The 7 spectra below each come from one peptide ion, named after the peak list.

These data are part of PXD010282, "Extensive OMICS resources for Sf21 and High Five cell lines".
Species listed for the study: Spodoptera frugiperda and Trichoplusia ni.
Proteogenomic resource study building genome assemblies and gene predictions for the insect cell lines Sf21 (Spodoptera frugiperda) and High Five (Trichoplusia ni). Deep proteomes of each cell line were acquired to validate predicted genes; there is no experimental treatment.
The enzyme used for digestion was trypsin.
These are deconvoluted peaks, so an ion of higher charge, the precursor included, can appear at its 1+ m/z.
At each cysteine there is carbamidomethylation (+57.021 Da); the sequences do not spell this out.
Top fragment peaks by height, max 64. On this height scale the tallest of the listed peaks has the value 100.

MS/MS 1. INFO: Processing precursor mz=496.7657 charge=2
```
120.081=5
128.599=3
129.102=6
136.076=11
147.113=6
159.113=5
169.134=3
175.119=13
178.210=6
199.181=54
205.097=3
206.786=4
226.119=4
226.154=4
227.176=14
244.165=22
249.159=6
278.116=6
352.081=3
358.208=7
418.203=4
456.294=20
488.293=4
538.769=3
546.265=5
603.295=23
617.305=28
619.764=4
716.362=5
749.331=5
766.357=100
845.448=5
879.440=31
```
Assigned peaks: 129.10 y1-H2O+; 136.08 immonium Y; 147.11 y1+; 199.18 a2+; 226.15 y2-H2O+; 227.18 b2+; 244.17 y2+; 278.12 YN internal; 358.21 y3+; 603.30 y5+; 749.33 y6-NH3+; 766.36 y6+; 879.44 y7+
Proposed peptide: ILYNMNPK (99%)

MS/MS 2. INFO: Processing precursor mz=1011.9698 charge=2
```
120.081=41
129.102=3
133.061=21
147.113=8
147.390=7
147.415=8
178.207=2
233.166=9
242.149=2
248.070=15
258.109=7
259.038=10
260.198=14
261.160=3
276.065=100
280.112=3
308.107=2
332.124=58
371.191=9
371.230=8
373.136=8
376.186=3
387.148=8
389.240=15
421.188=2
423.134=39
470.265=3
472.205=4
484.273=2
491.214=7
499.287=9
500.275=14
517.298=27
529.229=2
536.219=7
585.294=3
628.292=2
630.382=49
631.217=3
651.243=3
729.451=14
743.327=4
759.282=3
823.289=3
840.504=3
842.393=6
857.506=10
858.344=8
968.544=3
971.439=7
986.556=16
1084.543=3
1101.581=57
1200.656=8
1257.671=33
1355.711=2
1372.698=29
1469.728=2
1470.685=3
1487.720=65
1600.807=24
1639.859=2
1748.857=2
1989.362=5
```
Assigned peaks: 120.08 immonium F; 129.10 y1-H2O+; 147.11 y1+; 233.17 FL-CO internal; 242.15 LQ internal; 248.07 a2+; 258.11 EQ internal; 260.20 y2+; 261.16 FL internal; 276.07 b2+; 280.11 CF-CO internal; 308.11 CF internal; 371.19 LQE internal; 371.23 y3-H2O+; 373.14 DEQ internal; 376.19 FLD internal; 387.15 DDGV internal; 389.24 y3+; 421.19 CFL internal; 423.13 b3+; 470.27 EQVL internal; 472.21 VDEQ internal; 491.21 FLDD internal; 499.29 y4-H2O+; 500.28 y4-NH3+; 517.30 y4+; 536.22 b4+; 630.38 y5+; 651.24 b5+; 729.45 y6+; 823.29 b7+; 857.51 y7+; 968.54 y8-H2O+; 986.56 y8+; 1084.54 y9-NH3+; 1101.58 y9+; 1200.66 y10+; 1257.67 y11+; 1372.70 y12+; 1470.69 y13-NH3+; 1487.72 y13+; 1600.81 y14+
Proposed peptide: DCFLDDGVDEQVLQELK (99%)

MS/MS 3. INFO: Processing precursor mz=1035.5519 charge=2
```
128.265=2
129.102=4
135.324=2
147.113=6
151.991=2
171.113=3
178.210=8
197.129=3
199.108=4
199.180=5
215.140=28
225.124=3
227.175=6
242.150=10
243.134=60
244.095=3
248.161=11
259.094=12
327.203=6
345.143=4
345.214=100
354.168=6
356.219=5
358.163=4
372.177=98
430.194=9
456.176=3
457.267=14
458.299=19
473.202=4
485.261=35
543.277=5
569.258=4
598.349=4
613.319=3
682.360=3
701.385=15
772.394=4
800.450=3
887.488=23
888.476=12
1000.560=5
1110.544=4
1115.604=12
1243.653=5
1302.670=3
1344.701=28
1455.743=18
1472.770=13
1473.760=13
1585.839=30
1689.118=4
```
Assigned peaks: 129.10 y1-H2O+; 147.11 y1+; 171.11 PT-CO internal; 199.11 PT internal; 199.18 IL-CO internal; 215.14 a2+; 225.12 b2-H2O+; 227.18 IL internal; 242.15 LQ internal; 243.13 b2+; 248.16 y2+; 259.09 EE internal; 327.20 y3-H2O+; 345.14 TQD internal; 345.21 y3+; 354.17 b3-H2O+; 356.22 EIL internal; 372.18 b3+; 430.19 SVNE internal; 457.27 a4+; 458.30 y4+; 473.20 QTQD internal; 485.26 b4+; 598.35 b5+; 613.32 y11-H2O++; 701.39 y6+; 800.45 y7+; 887.49 y8+; 1000.56 y9+; 1115.60 y10+; 1243.65 y11+; 1344.70 y12+; 1455.74 y13-NH3+; 1472.77 y13+; 1585.84 y14+
Proposed peptide: LEEILQTQDISVNEIPTK (99%)

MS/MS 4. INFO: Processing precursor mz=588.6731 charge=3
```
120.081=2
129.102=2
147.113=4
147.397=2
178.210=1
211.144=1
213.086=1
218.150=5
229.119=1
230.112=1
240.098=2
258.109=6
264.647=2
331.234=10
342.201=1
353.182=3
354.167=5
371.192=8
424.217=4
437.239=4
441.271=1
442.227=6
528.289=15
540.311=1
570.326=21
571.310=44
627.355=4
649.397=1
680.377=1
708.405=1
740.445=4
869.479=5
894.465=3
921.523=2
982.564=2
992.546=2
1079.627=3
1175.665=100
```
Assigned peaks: 120.08 immonium F; 229.12 b2+; 264.65 y5++; 342.20 b3+; 437.24 PPLE internal; 441.27 b4+; 528.29 y5+; 540.31 y10++; 570.33 b5-H2O+; 627.36 y6+; 740.45 y7+; 869.48 y8+; 982.56 y9+; 1079.63 y10+
Proposed peptide: EVLVFPPLEIVPGQAR (99%)

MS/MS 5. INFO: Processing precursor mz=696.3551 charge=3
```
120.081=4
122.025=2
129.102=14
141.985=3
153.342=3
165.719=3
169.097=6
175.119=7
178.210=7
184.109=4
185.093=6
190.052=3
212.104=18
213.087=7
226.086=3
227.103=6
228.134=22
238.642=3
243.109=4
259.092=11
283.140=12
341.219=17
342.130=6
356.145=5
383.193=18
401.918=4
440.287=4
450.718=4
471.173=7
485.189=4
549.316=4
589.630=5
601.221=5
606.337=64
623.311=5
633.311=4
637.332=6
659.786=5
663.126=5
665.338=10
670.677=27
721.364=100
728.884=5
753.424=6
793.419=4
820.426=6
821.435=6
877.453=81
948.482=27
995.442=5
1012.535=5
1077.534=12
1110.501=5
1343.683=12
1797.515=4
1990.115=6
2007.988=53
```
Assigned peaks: 120.08 immonium F; 175.12 y1+; 228.13 b2+; 243.11 NQ internal; 259.09 EE internal; 341.22 b3+; 440.29 b4+; 549.32 y5+; 606.34 y6+; 721.36 y7+; 753.42 b7+; 793.42 b8-NH3+; 820.43 y8+; 821.44 y8+ isotope; 877.45 y9+; 948.48 y10+; 1077.53 y11+
Proposed peptide: VQLVNQAGAEEAGVDGGGLFR (99%)

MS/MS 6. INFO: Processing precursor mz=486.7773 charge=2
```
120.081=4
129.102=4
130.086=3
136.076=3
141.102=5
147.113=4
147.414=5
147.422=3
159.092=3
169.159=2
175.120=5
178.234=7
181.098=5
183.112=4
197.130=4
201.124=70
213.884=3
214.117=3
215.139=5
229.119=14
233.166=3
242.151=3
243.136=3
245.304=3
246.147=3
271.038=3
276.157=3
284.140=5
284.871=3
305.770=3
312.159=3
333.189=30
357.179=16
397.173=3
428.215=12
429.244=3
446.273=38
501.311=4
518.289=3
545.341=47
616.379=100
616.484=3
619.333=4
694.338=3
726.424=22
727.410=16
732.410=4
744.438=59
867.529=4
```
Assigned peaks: 175.12 y1+; 201.12 a2+; 229.12 b2+; 242.15 LQ internal; 333.19 y3+; 357.18 b3+; 428.22 b4+; 429.24 y4-NH3+; 446.27 y4+; 545.34 y5+; 616.38 y6+; 726.42 y7-H2O+; 727.41 y7-NH3+; 744.44 y7+
Proposed peptide: DLQAVIGTR (99%)

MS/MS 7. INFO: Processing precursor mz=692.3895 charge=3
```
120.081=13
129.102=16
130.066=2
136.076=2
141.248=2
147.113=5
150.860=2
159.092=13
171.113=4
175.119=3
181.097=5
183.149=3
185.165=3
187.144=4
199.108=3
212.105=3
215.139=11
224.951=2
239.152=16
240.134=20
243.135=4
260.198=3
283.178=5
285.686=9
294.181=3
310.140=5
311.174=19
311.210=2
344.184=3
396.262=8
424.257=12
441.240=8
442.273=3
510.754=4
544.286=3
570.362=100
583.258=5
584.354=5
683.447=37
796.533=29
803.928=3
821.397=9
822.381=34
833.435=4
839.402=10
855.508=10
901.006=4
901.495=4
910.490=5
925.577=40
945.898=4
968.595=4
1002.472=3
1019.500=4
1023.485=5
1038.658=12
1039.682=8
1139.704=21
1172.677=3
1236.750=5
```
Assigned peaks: 120.08 b2-H2O++; 129.10 y1-H2O+; 147.11 y1+; 159.09 immonium W; 171.11 PT-CO internal; 181.10 PT-H2O internal; 187.14 TL-CO internal; 199.11 PT internal; 212.11 PGG internal; 215.14 TL internal; 239.15 b2-H2O+; 240.13 b2-NH3+; 243.14 LE internal; 260.20 y2+; 285.69 y6++; 310.14 PPD internal; 311.17 PGGV internal; 344.18 TLE internal; 424.26 PGGVI internal; 570.36 y6+; 683.45 y7+; 796.53 y8+; 821.40 b7-H2O+; 822.38 b7-NH3+; 839.40 b7+; 901.01 y17-H2O++; 901.50 y17-NH3++; 925.58 y9+; 1019.50 b9-H2O+; 1038.66 y10+; 1139.70 y11+; 1236.75 y12+
Proposed peptide: QKPPDSWPTLEILPGGVIK (99%)